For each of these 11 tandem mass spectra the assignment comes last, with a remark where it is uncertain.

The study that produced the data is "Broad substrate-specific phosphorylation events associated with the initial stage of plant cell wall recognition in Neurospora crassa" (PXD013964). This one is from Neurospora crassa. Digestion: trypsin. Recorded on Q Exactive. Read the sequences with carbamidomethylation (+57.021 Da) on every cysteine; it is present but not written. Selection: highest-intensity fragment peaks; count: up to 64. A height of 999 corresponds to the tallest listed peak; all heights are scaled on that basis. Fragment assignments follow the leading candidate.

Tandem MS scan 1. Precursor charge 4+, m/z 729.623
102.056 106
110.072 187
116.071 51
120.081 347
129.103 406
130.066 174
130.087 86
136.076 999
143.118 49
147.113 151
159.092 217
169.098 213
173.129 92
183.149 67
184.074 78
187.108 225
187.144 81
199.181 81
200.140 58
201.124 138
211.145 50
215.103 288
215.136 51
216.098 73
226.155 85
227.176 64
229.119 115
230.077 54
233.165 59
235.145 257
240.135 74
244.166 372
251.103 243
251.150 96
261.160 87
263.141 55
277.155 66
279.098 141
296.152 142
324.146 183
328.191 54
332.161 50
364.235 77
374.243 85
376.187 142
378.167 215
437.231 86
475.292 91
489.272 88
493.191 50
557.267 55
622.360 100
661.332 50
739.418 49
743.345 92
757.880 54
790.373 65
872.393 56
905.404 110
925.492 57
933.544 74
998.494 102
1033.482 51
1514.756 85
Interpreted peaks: {"102.056": "imm(E)", "110.072": "imm(H)", "120.081": "imm(F)", "129.103": "y1-H2O", "130.087": "y1-NH3", "136.076": "imm(Y)", "147.113": "y1", "159.092": "imm(W)", "183.149": "int. PI-CO", "187.108": "a2", "199.181": "int. LI-CO", "201.124": "int. DL-CO", "211.145": "int. PI", "215.103": "b2", "216.098": "int. TN", "226.155": "y2-H2O", "227.176": "int. LI", "229.119": "int. DL", "233.165": "int. LF-CO", "235.145": "int. YV-CO", "244.166": "y2", "251.103": "int. DY-CO", "251.150": "int. IH", "261.160": "int. LF", "263.141": "int. YV", "279.098": "int. DY", "296.152": "int. HW-CO", "324.146": "int. HW", "364.235": "int. LIH", "374.243": "int. LFL", "376.187": "int. DLF", "378.167": "b3", "437.231": "int. IHW", "489.272": "int. DLFL", "493.191": "int. DYVD", "661.332": "y6", "757.880": "y14^2+", "790.373": "y7", "905.404": "y8", "1514.756": "y14"}
Putative peptide: VDYVDLFLIHWPIAAEKDEATNMPK
Reliability: 90%
Lower-ranked matches: none in contention
Monoisotopic mass: 2914.4575 Da
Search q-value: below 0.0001
Neutral mass: 2914.463 Da

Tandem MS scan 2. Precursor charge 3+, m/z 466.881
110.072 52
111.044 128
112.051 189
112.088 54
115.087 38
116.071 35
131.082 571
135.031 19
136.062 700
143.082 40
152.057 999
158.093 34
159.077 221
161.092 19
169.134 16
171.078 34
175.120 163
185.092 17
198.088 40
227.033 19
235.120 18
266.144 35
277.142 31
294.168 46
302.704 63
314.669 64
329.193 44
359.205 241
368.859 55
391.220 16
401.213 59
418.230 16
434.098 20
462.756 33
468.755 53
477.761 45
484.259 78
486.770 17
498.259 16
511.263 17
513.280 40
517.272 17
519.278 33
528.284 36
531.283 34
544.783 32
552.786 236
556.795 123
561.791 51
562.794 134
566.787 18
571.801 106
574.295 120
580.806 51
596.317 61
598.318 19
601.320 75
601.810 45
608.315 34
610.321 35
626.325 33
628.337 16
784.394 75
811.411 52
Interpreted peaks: {"112.088": "imm(R-NH3)", "131.082": "a2", "158.093": "y1-NH3", "159.077": "b2", "175.120": "y1", "329.193": "int. TAR", "359.205": "y3", "477.761": "y9-H3PO4^2+", "528.284": "y10-H3PO4^2+", "571.801": "y11-H3PO4^2+", "626.325": "y6-H3PO4"}
Putative peptide: SASTTARPST[Phospho]PSR
Reliability: 60%
Lower-ranked matches: SASTTARPS[Phospho]TPSR, probability 20%; SASTT[Phospho]ARPSTPSR, probability 5%
The site of the modification is ambiguous.
Neutral mass: 1397.621 Da

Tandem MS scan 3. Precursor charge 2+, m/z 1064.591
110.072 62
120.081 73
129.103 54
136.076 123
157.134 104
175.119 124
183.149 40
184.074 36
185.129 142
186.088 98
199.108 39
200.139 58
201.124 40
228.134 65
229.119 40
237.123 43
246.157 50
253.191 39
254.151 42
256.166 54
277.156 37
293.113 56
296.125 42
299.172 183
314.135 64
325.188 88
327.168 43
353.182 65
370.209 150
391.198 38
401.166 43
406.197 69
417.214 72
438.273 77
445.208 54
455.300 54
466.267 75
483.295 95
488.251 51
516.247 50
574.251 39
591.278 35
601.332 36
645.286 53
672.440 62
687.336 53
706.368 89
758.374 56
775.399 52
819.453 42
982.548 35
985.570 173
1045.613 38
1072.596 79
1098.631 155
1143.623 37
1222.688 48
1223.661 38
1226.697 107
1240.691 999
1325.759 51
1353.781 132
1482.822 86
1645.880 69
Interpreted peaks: {"136.076": "imm(Y)", "157.134": "a2", "175.119": "y1", "185.129": "b2", "186.088": "int. AN", "200.139": "int. NL-CO", "201.124": "int. LS", "228.134": "int. NL", "246.157": "y2", "256.166": "b3", "277.156": "int. LY", "293.113": "int. YE", "296.125": "int. PSE-H2O", "299.172": "int. IAN", "314.135": "int. PSE", "353.182": "b4-NH3", "370.209": "b4", "391.198": "int. NLY", "401.166": "int. SPSE", "406.197": "int. LYE", "455.300": "y4-NH3", "466.267": "b5-NH3", "483.295": "b5", "672.440": "y6", "758.374": "b7-NH3", "775.399": "b7", "985.570": "y9", "1072.596": "y10", "1222.688": "y12-H2O", "1223.661": "y12-NH3", "1240.691": "y12", "1353.781": "y13", "1482.822": "y14", "1645.880": "y15"}
Putative peptide: AIANLYELPASPSELSLIAR
Reliability: 99%
Lower-ranked matches: none in contention
Monoisotopic mass: 2127.1576 Da
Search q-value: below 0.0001
Neutral mass: 2127.167 Da

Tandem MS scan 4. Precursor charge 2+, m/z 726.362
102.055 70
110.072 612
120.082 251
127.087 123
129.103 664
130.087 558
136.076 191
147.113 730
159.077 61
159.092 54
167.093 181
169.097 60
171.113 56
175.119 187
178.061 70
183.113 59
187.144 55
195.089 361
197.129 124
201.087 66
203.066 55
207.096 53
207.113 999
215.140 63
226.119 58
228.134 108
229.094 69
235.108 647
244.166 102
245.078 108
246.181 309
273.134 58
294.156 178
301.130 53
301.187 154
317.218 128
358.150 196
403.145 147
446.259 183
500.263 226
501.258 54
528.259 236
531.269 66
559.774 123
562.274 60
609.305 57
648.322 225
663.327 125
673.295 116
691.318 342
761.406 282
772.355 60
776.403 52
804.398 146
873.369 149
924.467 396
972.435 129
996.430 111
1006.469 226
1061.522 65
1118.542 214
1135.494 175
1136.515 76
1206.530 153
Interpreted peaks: {"102.055": "imm(E)", "110.072": "imm(H)", "120.082": "imm(F)", "129.103": "y1-H2O", "130.087": "y1-NH3", "136.076": "imm(Y)", "147.113": "y1", "167.093": "int. GH-CO", "171.113": "int. AV", "195.089": "int. GH", "201.087": "int. EA", "203.066": "int. SD", "207.113": "a2", "235.108": "b2", "245.078": "int. DE", "246.181": "y2", "273.134": "int. HY-CO", "294.156": "int. VGH", "301.130": "int. HY", "317.218": "y3", "358.150": "int. GHY", "403.145": "int. SDEA", "446.259": "y4", "500.263": "a5", "528.259": "b5", "531.269": "y9^2+", "559.774": "y10^2+", "609.305": "y11^2+", "648.322": "y6", "663.327": "a6", "691.318": "b6", "761.406": "y7", "776.403": "a7", "804.398": "b7", "924.467": "y8", "1006.469": "b9", "1061.522": "y9", "1118.542": "y10", "1135.494": "b10", "1206.530": "b11"}
Putative peptide: SFVGHYISDEAVK
Reliability: 99%
Lower-ranked matches: none in contention
Monoisotopic mass: 1450.7092 Da
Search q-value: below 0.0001
Neutral mass: 1450.709 Da

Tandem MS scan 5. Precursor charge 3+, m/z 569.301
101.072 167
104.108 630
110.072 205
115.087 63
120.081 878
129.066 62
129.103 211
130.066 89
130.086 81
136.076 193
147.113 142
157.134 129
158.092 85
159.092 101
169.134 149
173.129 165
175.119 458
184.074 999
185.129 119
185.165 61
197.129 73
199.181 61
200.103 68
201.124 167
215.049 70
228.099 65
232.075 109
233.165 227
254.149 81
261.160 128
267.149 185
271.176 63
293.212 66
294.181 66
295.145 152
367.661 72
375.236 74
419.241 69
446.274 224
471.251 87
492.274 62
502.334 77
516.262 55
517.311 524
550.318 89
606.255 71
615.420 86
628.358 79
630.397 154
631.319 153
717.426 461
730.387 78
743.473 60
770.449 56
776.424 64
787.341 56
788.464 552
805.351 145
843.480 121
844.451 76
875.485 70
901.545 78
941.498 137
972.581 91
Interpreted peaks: {"101.072": "imm(Q)", "158.092": "y1-NH3", "175.119": "y1", "232.075": "b2", "271.176": "y2-NH3", "375.236": "y3", "446.274": "y4", "517.311": "y5", "606.255": "b6", "630.397": "y6", "717.426": "y7", "770.449": "y8-H2O", "787.341": "b8-H2O", "788.464": "y8", "805.351": "b8", "901.545": "y9", "972.581": "y10"}
Putative peptide: ACSSSLQAIASIAASIR
Reliability: 99%
Lower-ranked matches: none in contention
Monoisotopic mass: 1704.8829 Da
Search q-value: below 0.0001
Neutral mass: 1704.881 Da

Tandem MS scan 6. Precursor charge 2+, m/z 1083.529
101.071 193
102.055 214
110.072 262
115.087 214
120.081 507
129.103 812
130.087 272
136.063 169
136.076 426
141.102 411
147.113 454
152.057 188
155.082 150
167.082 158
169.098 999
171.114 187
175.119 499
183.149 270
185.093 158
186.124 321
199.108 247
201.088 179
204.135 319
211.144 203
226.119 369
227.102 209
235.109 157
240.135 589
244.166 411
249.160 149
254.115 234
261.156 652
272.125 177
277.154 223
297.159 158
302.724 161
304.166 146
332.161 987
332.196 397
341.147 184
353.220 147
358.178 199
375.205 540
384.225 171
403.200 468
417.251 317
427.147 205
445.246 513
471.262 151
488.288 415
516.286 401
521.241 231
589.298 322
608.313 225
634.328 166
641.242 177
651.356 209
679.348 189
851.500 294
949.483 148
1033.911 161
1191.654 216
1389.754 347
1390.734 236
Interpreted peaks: {"102.055": "imm(E)", "129.103": "y1-H2O", "130.087": "y1-NH3", "136.076": "imm(Y)", "141.102": "a2", "147.113": "y1", "169.098": "b2", "240.135": "b3", "244.166": "y2", "332.161": "int. PAY", "341.147": "int. PEN", "375.205": "a4", "384.225": "y4-H3PO4", "403.200": "b4", "445.246": "int. PAYL", "488.288": "a5", "516.286": "b5", "608.313": "int. PAYLY", "651.356": "a6", "679.348": "b6", "851.500": "y9-H3PO4", "949.483": "y9", "1191.654": "y12-H3PO4", "1389.754": "y14-H3PO4"}
Putative peptide: APAYLYPTPENPLGTVAS[Phospho]PK
Reliability: 95%
Lower-ranked matches: none in contention
Monoisotopic mass: 2165.0446 Da
Neutral mass: 2165.043 Da

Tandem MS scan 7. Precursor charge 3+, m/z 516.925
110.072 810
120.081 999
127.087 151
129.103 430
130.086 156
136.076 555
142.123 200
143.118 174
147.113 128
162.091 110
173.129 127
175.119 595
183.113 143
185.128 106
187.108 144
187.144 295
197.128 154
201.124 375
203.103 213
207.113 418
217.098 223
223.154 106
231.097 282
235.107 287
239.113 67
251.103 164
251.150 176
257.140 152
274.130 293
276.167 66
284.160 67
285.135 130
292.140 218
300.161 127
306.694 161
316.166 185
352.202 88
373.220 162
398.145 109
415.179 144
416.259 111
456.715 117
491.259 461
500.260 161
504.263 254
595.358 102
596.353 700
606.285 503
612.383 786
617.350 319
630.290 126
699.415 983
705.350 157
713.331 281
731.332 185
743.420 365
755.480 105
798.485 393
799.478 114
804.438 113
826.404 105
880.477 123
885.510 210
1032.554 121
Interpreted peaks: {"110.072": "imm(H)", "136.076": "imm(Y)", "175.119": "y1", "251.103": "a2", "276.167": "y2", "491.259": "y4", "606.285": "y5", "630.290": "b5", "705.350": "y6", "713.331": "b6-H2O", "731.332": "b6", "826.404": "b7-H2O", "1032.554": "y9"}
Putative peptide: DYTHLTIVDSQTR
Reliability: 99%
Lower-ranked matches: none in contention
Monoisotopic mass: 1547.7580 Da
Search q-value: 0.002
Neutral mass: 1547.753 Da

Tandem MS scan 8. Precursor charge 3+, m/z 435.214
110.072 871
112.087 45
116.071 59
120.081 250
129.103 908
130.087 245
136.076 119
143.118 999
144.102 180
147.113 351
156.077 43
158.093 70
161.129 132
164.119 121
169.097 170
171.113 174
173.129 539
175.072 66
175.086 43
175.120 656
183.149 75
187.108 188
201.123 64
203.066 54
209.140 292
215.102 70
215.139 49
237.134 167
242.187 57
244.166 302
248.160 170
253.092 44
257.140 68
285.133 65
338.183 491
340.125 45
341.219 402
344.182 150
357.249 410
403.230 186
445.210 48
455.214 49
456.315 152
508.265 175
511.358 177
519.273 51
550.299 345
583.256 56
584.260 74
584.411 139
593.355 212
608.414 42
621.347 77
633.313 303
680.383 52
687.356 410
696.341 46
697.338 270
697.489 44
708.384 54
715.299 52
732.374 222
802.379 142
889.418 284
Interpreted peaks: {"110.072": "imm(H)", "112.087": "imm(R-NH3)", "120.081": "imm(F)", "158.093": "y1-NH3", "175.120": "y1", "187.108": "a2", "215.102": "b2", "340.125": "int. SDH", "344.182": "y5^2+", "403.230": "y3", "445.210": "y7^2+", "550.299": "y4", "687.356": "y5", "802.379": "y6", "889.418": "y7"}
Putative peptide: VDSLSDHFIDR
Reliability: 99%
Lower-ranked matches: none in contention
Monoisotopic mass: 1302.6204 Da
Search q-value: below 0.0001
Neutral mass: 1302.620 Da

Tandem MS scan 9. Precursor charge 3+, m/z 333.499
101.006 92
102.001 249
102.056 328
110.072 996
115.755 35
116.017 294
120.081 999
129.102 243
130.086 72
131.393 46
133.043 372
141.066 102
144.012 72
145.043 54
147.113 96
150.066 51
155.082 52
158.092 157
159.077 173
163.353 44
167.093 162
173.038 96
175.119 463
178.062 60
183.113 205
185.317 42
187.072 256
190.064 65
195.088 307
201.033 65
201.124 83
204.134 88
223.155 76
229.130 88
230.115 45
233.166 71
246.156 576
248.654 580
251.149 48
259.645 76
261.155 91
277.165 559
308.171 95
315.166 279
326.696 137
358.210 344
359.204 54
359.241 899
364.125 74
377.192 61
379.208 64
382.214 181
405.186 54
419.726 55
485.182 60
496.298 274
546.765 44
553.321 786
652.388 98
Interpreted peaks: {"102.056": "imm(E)", "110.072": "imm(H)", "133.043": "a1", "158.092": "y1-NH3", "159.077": "int. GE-CO", "167.093": "int. GH-CO", "175.119": "y1", "187.072": "int. GE", "190.064": "a2", "195.088": "int. GH", "223.155": "int. HI-CO", "229.130": "y2-NH3", "246.156": "y2", "248.654": "y4^2+", "251.149": "int. HI", "277.165": "y5^2+", "308.171": "int. GHI", "326.696": "y6^2+", "359.241": "y3", "379.208": "int. GHIA", "382.214": "y7-H2O^2+", "419.726": "y8^2+", "485.182": "b5-H2O", "496.298": "y4", "553.321": "y5", "652.388": "y6"}
Putative peptide: CGEVGHIAR
Reliability: 99%
Lower-ranked matches: none in contention
Monoisotopic mass: 997.4763 Da
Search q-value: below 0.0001
Neutral mass: 997.475 Da

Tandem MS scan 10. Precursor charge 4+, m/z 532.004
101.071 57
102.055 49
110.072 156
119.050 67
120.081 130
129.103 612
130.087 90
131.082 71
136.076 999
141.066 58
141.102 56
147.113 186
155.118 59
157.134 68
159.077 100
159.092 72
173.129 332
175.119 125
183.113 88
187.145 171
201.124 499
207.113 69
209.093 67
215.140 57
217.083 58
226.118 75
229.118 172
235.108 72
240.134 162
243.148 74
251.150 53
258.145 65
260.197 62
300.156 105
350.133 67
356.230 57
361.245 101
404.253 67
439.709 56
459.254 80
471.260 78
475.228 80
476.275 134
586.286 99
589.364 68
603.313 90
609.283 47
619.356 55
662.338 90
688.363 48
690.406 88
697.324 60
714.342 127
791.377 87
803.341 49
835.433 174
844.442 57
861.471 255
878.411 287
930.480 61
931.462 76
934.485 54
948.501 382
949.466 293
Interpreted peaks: {"101.071": "imm(Q)", "102.055": "imm(E)", "129.103": "y1-H2O", "130.087": "y1-NH3", "136.076": "imm(Y)", "147.113": "y1", "226.118": "b2-NH3", "243.148": "b2", "258.145": "y2-H2O", "300.156": "int. ADL", "350.133": "int. YAD", "356.230": "b3", "404.253": "y3", "439.709": "y7^2+", "471.260": "b4", "475.228": "y8^2+", "586.286": "b5", "662.338": "y5", "697.324": "b6-NH3", "714.342": "b6", "791.377": "y6", "878.411": "y7"}
Putative peptide: NKLDDQYADLASEEEKEK
Reliability: 99%
Lower-ranked matches: none in contention
Monoisotopic mass: 2123.9859 Da
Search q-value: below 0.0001
Neutral mass: 2123.987 Da

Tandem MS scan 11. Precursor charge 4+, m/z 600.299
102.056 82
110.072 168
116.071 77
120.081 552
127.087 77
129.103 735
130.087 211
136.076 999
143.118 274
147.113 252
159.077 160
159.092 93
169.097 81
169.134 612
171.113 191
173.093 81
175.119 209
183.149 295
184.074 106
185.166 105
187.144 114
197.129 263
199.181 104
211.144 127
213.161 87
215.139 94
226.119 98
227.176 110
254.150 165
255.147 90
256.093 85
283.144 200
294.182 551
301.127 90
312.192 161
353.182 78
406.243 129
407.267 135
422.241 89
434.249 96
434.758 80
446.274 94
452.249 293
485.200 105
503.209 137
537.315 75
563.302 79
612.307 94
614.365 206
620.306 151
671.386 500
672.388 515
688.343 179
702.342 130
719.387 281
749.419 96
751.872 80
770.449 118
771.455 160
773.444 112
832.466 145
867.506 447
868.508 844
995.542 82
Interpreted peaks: {"102.056": "imm(E)", "120.081": "imm(F)", "129.103": "y1-H2O", "130.087": "y1-NH3", "136.076": "imm(Y)", "147.113": "y1", "294.182": "y2", "407.267": "y3", "702.342": "b11^2+", "749.419": "y6", "751.872": "b12^2+"}
Putative peptide: KFEFQRPYGSYVM[Oxidation]ENVLFK
Reliability: 90%
Lower-ranked matches: none in contention
Monoisotopic mass: 2397.1827 Da
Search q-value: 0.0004
Neutral mass: 2397.167 Da